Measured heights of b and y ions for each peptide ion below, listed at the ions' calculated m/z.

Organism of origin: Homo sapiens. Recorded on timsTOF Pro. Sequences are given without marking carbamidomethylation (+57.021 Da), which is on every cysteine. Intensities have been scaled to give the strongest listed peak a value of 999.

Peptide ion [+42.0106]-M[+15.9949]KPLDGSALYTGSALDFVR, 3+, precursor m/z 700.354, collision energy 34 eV
* 394.186(194) <b7^2>
* 429.705(719) <b8^2>
* 536.283(443) <y4>
* 618.302(296) <b11^2>
* 621.330(999) <y11^2>
* 690.329(479) <b13^2>
* 700.333(877) <b6>
* 700.364(764) <y13^2>
* 786.389(398) <y15^2>
* 787.365(403) <b7>
* 955.505(642) <y18^2>
* 1241.652(260) <y11>

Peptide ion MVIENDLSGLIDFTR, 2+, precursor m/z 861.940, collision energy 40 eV
* 231.116(825) <b2>
* 344.200(779) <b3>
* 473.243(972) <b4>
* 538.262(898) <y4>
* 587.286(513) <b5>
* 815.397(586) <b7>
* 821.452(632) <y7>
* 902.429(825) <b8>
* 908.484(614) <y8>
* 1021.568(999) <y9>
* 1072.534(458) <b10>
* 1136.595(559) <y10>
* 1250.638(220) <y11>
* 1379.680(578) <y12>

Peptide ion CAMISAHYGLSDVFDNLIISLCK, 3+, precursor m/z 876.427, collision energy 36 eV
* 232.075(999) <b2>
* 363.116(408) <b3>
* 420.228(760) <y3>
* 507.260(528) <y4>
* 552.752(830) <b10^2>
* 620.344(345) <y5>
* 703.316(478) <b13^2>
* 733.428(373) <y6>
* 762.392(760) <y13^2>
* 846.512(471) <y7>
* 847.445(492) <y15^2>
* 891.385(682) <b16^2>
* 1004.469(633) <b18^2>
* 1061.011(605) <b19^2>
* 1075.582(239) <y9>
* 1076.541(514) <y19^2>
* 1104.527(401) <b20^2>
* 1198.603(682) <y21^2>
* 1222.650(302) <y10>
* 1405.624(598) <b13>

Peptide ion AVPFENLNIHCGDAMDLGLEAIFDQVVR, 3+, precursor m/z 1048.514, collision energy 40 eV
* 616.341(315) <y5>
* 763.410(830) <y6>
* 876.494(361) <y7>
* 892.890(999) <b16^2>
* 947.531(622) <y8>
* 1076.573(353) <y9>
* 1099.006(630) <b20^2>
* 1134.525(492) <b21^2>
* 1187.070(538) <y21^2>
* 1386.144(676) <b25^2>
* 1487.215(645) <y26^2>

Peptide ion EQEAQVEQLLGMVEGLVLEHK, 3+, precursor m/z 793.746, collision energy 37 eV
* 284.172(490) <y2>
* 387.151(386) <b3>
* 398.240(554) <y7^2>
* 413.214(445) <y3>
* 458.188(490) <b4>
* 462.761(999) <y8^2>
* 512.295(91) <y9^2>
* 526.298(604) <y4>
* 577.816(640) <y10^2>
* 586.247(340) <b5>
* 606.326(477) <y11^2>
* 625.367(291) <y5>
* 662.868(300) <y12^2>
* 685.315(372) <b6>
* 719.410(413) <y13^2>
* 738.451(372) <y6>
* 783.440(549) <y14^2>
* 795.472(813) <y7>
* 814.358(322) <b7>
* 847.961(404) <y15^2>
* 897.495(604) <y16^2>
* 924.515(468) <y8>
* 942.416(304) <b8>
* 961.524(431) <y17^2>
* 997.043(354) <y18^2>
* 1023.583(286) <y9>
* 1055.500(431) <b9>
* 1061.564(431) <y19^2>
* 1125.594(354) <y20^2>
* 1168.584(241) <b10>
* 1211.645(622) <y11>
* 1225.606(50) <b11>
* 1324.729(241) <y12>

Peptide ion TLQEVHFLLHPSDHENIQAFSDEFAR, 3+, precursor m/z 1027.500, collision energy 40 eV
* 343.198(470) <b3>
* 393.224(708) <y3>
* 472.240(304) <b4>
* 522.267(761) <y4>
* 571.309(536) <b5>
* 708.367(873) <b6>
* 724.326(423) <y6>
* 942.432(430) <y8>
* 949.463(344) <b16^2>
* 1000.448(661) <y17^2>
* 1006.005(351) <b17^2>
* 1056.990(999) <y18^2>
* 1070.490(430) <y9>
* 1113.532(576) <y19^2>
* 1187.067(463) <y20^2>
* 1255.596(655) <y21^2>
* 1280.117(661) <b22^2>
* 1297.617(265) <y11>
* 1426.660(291) <y12>
* 1433.681(212) <y24^2>

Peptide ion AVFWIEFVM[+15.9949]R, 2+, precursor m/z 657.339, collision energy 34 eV
* 318.181(890) <b3>
* 504.261(745) <b4>
* 568.291(999) <y4>
* 697.334(590) <y5>
* 746.387(681) <b6>
* 810.418(926) <y6>
* 996.497(536) <y7>
* 1143.566(281) <y8>

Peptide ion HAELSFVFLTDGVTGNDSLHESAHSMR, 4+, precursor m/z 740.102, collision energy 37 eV
* 209.103(205) <b2>
* 306.159(112) <y2>
* 338.146(292) <b3>
* 392.703(265) <b7^2>
* 393.191(142) <y3>
* 451.230(62) <b4>
* 466.237(310) <b8^2>
* 477.714(382) <y8^2>
* 530.250(232) <y4>
* 534.256(257) <y9^2>
* 538.262(145) <b5>
* 577.772(460) <y10^2>
* 601.287(147) <y5>
* 635.286(230) <y11^2>
* 659.327(370) <b12^2>
* 685.330(744) <b6>
* 688.320(287) <y6>
* 720.818(267) <y13^2>
* 759.385(177) <b14^2>
* 771.342(300) <y14^2>
* 784.399(999) <b7>
* 817.362(150) <y7>
* 849.387(202) <y16^2>
* 906.900(25) <y17^2>
* 931.467(107) <b8>
* 954.421(265) <y8>
* 957.424(107) <y18^2>
* 1002.489(162) <b19^2>
* 1013.966(172) <y19^2>
* 1044.551(360) <b9>
* 1087.500(147) <y20^2>
* 1145.599(265) <b10>
* 1154.537(182) <y10>
* 1210.569(117) <y22^2>
* 1317.647(97) <b12>
* 1383.607(105) <y12>
* 1440.628(137) <y13>
* 1541.676(175) <y14>

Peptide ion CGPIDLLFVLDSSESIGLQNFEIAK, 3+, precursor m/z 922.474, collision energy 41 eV
* 331.234(824) <y3>
* 460.277(754) <y4>
* 543.223(570) <b5>
* 607.345(946) <y5>
* 656.307(368) <b6>
* 721.388(570) <y6>
* 769.391(666) <b7>
* 849.446(999) <y7>
* 916.460(614) <b8>
* 962.531(762) <y8>
* 1015.528(859) <b9>
* 1019.552(833) <y9>
* 1112.099(666) <y20^2>
* 1128.612(543) <b10>
* 1132.636(350) <y10>
* 1348.711(517) <y12>
* 1435.743(394) <y13>
* 1637.802(508) <y15>

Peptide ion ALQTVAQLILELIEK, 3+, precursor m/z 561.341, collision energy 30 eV
* 389.239(279) <y3>
* 414.235(369) <b4>
* 502.324(329) <y4>
* 513.303(340) <b5>
* 584.340(431) <b6>
* 631.366(210) <y5>
* 712.399(33) <b7>
* 744.450(999) <y6>
* 825.483(337) <b8>
* 857.534(275) <y7>
* 970.618(369) <y8>
* 1169.714(94) <y10>

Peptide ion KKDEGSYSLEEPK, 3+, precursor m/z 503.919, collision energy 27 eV
* 501.267(512) <b4>
* 502.251(541) <y4>
* 558.288(274) <b5>
* 569.767(915) <y10^2>
* 615.335(329) <y5>
* 645.320(260) <b6>
* 691.328(479) <y12^2>
* 702.367(999) <y6>
* 808.384(432) <b7>
* 865.430(249) <y7>
* 895.416(402) <b8>

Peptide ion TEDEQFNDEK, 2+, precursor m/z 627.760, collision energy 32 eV
* 231.098(852) <b2>
* 346.124(889) <b3>
* 505.225(999) <y4>
* 652.294(550) <y5>
* 750.294(467) <b6>
* 780.352(935) <y6>
* 909.395(687) <y7>
* 1024.422(651) <y8>
* 1153.464(596) <y9>

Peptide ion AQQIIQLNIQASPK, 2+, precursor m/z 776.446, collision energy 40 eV
* 328.162(666) <b3>
* 331.198(533) <y3>
* 402.235(614) <y4>
* 441.246(955) <b4>
* 530.293(999) <y5>
* 554.330(296) <b5>
* 643.377(962) <y6>
* 682.388(333) <b6>
* 757.420(459) <y7>
* 795.472(696) <b7>
* 870.504(843) <y8>
* 998.563(681) <y9>
* 1111.647(414) <y10>
* 1224.731(333) <y11>
* 1352.790(89) <y12>